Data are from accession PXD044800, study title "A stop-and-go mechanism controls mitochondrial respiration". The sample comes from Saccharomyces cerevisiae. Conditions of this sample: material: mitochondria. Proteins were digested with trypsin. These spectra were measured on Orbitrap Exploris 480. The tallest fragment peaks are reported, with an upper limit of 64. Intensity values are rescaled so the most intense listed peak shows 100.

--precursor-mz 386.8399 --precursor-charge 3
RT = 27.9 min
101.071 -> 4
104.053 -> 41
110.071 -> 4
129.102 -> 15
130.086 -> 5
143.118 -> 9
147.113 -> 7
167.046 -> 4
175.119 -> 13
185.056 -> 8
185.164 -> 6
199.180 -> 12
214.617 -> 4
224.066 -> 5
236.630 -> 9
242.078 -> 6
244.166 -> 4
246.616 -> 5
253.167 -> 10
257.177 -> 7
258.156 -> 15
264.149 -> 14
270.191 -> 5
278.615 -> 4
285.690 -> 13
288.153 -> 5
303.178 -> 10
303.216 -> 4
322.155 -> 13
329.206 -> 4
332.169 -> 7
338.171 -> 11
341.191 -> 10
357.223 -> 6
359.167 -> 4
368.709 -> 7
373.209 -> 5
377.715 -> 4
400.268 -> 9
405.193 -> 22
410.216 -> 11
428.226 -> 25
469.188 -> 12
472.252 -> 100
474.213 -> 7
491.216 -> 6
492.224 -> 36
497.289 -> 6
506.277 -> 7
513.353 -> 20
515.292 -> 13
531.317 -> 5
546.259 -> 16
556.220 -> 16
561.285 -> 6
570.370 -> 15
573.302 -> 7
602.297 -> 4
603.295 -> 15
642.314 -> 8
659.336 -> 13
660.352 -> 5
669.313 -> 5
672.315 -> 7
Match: IRSDMSM(ox)M(ox)R, almost certain, 99%
Modified residues: oxidation on M7 and oxidation on M8
Monoisotopic mass: 1157.4991 Da
Explained intensity: 47%
Backbone bonds with an ion: 7 of 8
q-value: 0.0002
Species: Saccharomyces cerevisiae
Measured neutral mass: 1157.498 Da
Residues whose order the peaks leave open: I1-R2
Explained peaks:
175.119: y1 +R
322.155: y2 +M(ox)
469.188: y3 +M(ox)
556.220: y4 +S
278.615: y4++
270.191: b2 +IR
357.223: b3 +S
472.252: b4 +D
236.630: b4++
603.295: b5 +M
258.156: y2-CH4SO
405.193: y3-CH4SO
492.224: y4-CH4SO
246.616: y4-CH4SO++
253.167: b2-NH3
672.315: b6-H2O
359.167: RSD internal
104.053: immonium M